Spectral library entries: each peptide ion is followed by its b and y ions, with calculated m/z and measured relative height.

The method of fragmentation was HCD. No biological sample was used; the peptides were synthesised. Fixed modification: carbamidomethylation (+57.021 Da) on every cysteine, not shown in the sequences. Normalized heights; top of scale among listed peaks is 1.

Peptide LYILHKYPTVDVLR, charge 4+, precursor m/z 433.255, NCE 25
175.119, 0.08 y(1)
194.139, 0.02 y(3)++
251.653, 0.03 y(4)++
277.155, 0.21 b(2)
288.203, 0.33 y(2)
301.187, 0.02 y(5)++
377.218, 0.03 b(9)+++
387.271, 0.31 y(3)
390.239, 0.05 b(3)
400.237, 0.05 y(7)++
409.900, 0.02 y(10)+++
410.241, 0.03 b(10)+++
447.594, 0.06 y(11)+++
448.583, 0.05 b(11)+++
466.274, 0.02 b(7)++
485.289, 0.10 y(12)+++
502.298, 1.00 y(4)
514.800, 0.01 b(8)++
539.643, 0.32 y(13)+++
545.816, 0.03 y(9)++
565.324, 0.14 b(9)++
601.367, 0.16 y(5)
614.346, 0.08 y(10)++
614.858, 0.07 b(10)++
640.382, 0.01 b(5)
670.888, 0.10 y(11)++
672.372, 0.12 b(11)++
702.414, 0.03 y(6)
799.467, 0.04 y(7)
931.540, 0.03 b(7)
962.531, 0.03 y(8)

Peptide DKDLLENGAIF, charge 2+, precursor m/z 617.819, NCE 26
166.086, 0.67 y(1)
279.170, 0.32 y(2)
443.219, 0.10 b(8)++
472.240, 0.05 b(4)
478.738, 0.05 b(9)++
521.272, 0.08 y(5)
585.324, 0.12 b(5)
714.367, 0.12 b(6)
763.398, 0.04 y(7)
828.410, 0.04 b(7)
885.431, 0.17 b(8)
956.468, 1.00 b(9)
1069.552, 0.51 b(10)

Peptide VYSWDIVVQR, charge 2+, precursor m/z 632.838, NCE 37
175.119, 0.63 y(1)
263.139, 0.24 b(2)
303.178, 0.11 y(2)
350.171, 0.08 b(3)
402.246, 0.21 y(3)
501.314, 0.35 y(4)
614.398, 0.72 y(5)
729.425, 0.68 y(6)
915.505, 0.33 y(7)
1002.537, 1.00 y(8)
1165.600, 0.15 y(9)

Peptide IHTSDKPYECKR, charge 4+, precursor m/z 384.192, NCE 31
175.119, 0.35 y(1)
232.126, 0.29 y(3)++
251.150, 0.42 b(2)
284.806, 0.19 y(6)+++
296.647, 0.02 y(4)++
303.214, 0.08 y(2)
327.504, 0.03 y(7)+++
378.179, 0.19 y(5)++
394.857, 0.02 y(9)+++
426.705, 1.00 y(6)++
428.540, 0.06 y(10)+++
463.245, 0.36 y(3)
474.226, 0.29 y(11)+++
490.753, 0.23 y(7)++
548.266, 0.05 y(8)++
554.257, 0.10 b(5)
591.782, 0.17 y(9)++
592.287, 0.65 y(4)
642.306, 0.14 y(10)++
682.352, 0.03 b(6)
755.350, 0.62 y(5)
852.403, 0.54 y(6)

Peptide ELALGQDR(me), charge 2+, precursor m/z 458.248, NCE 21
189.135, 0.02 y(1)
243.134, 0.18 b(2)
301.666, 0.13 y(5)++
304.162, 0.06 y(2)
314.171, 0.14 b(3)
337.185, 0.14 y(6)++
393.727, 0.02 y(7)++
427.255, 0.03 b(4)
432.220, 0.08 y(3)
489.242, 1.00 y(4)
602.326, 0.32 y(5)
673.363, 0.43 y(6)

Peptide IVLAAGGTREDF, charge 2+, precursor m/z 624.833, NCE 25
166.086, 0.89 y(1)
213.160, 0.17 b(2)
281.113, 0.99 y(2)
326.244, 0.07 b(3)
410.156, 0.10 y(3)
420.259, 0.15 b(9)++
484.780, 0.09 b(10)++
518.757, 0.07 y(10)++
542.293, 0.29 b(11)++
781.348, 0.12 y(7)
839.510, 0.51 b(9)
852.385, 0.15 y(8)
923.422, 0.12 y(9)
968.552, 1.00 b(10)
1036.506, 0.13 y(10)
1083.579, 0.77 b(11)

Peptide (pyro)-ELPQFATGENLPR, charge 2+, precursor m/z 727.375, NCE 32
175.119, 0.10 y(1)
225.123, 0.02 b(2)
272.172, 0.48 y(2)
322.176, 0.12 b(3)
385.256, 0.08 y(3)
450.235, 0.37 b(4)
499.299, 0.18 y(4)
597.303, 0.27 b(5)
615.317, 0.59 y(11)++
628.341, 0.07 y(5)
668.340, 0.11 b(6)
685.363, 0.58 y(6)
769.388, 0.05 b(7)
786.410, 0.98 y(7)
857.448, 1.00 y(8)
1004.516, 0.88 y(9)
1132.575, 0.13 y(10)
1182.579, 0.02 b(11)

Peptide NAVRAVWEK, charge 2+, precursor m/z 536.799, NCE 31
147.113, 0.98 y(1)
186.087, 0.13 b(2)
276.155, 0.27 y(2)
285.156, 0.05 b(3)
306.185, 0.03 b(6)++
399.224, 0.08 b(7)++
441.257, 0.05 b(4)
444.259, 0.04 y(7)++
462.235, 0.24 y(3)
463.746, 0.05 b(8)++
479.777, 0.10 y(8)++
512.294, 0.09 b(5)
561.303, 0.05 y(4)
611.362, 0.52 b(6)
632.340, 0.07 y(5)
788.441, 0.08 y(6)
797.442, 0.78 b(7)
887.510, 0.14 y(7)
926.484, 1.00 b(8)